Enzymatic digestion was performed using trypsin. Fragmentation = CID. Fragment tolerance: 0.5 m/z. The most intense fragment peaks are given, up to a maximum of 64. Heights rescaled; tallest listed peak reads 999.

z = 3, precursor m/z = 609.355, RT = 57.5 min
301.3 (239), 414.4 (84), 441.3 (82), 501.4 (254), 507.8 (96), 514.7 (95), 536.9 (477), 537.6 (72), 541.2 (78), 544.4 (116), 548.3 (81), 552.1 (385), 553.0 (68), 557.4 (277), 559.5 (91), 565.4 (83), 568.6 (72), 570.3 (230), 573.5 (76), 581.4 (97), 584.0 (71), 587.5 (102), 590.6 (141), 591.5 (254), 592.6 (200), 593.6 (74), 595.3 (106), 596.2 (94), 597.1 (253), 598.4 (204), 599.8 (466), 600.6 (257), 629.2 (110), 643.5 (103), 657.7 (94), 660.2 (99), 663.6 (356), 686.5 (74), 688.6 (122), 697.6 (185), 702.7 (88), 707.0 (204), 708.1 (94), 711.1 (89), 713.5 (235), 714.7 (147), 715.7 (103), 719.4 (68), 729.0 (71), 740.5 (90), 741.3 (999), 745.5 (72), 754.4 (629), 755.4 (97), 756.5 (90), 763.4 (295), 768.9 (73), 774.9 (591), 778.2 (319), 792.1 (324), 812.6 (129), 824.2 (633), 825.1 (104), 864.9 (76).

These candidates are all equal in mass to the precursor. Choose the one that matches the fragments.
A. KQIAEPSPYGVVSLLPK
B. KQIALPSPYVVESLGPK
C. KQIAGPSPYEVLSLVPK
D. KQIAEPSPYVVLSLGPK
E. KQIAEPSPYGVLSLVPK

Best fit: D
Matched b and y ions stand at 11 for A, 11 for B, 5 for C, 17 for D and 10 for E.

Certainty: 99%
Peak labels: 301.3 is y3+, 414.4 is y4+, 441.3 is b4+, 501.4 is y5+, 507.8 is b9++, 536.9 is y10++, 557.4 is b10++, 570.3 is b5+, 663.6 is b12++, 707.0 is b13++, 713.5 is y7+, 729.0 is y14++, 754.4 is b7+, 755.4 is b7+ iso1, 792.1 is b15++, 812.6 is y8+